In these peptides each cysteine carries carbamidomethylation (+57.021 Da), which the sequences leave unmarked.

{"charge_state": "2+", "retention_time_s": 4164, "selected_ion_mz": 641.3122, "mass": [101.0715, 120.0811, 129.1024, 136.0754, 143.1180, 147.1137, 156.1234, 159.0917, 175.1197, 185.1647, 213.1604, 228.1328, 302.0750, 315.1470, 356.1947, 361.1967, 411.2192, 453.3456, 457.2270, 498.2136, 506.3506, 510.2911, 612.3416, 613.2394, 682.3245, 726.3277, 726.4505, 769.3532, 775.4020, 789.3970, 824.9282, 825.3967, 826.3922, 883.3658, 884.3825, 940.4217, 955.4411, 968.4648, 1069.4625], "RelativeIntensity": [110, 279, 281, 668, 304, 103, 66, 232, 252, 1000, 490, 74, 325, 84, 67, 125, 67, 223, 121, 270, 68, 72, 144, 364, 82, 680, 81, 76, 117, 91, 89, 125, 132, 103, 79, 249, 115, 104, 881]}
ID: LVEDVIDYCR
P(correct): 0.99
Modified residues: only the fixed ones; Precursor mass error: +2.2 ppm; Bond coverage: 7 of 9; Precursor neutral mass: 1280.610 Da
Peak identities: 136.0754 (immonium Y), 175.1197 (y1), 185.1647 (a2), 213.1604 (b2), 457.2270 (b4), 498.2136 (y3), 613.2394 (y4), 726.3277 (y5), 825.3967 (y6), 940.4217 (y7), 1069.4625 (y8)

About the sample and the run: The sample: organism: Liquorilactobacillus hordei; strain: TMW 1.1822; material: whole culture cells; treatment: none (single culture); time: 10 hour; medium: water kefir medium. Proteins were digested with trypsin. Fragmentation was carried out by HCD, with Q Exactive HF as the instrument.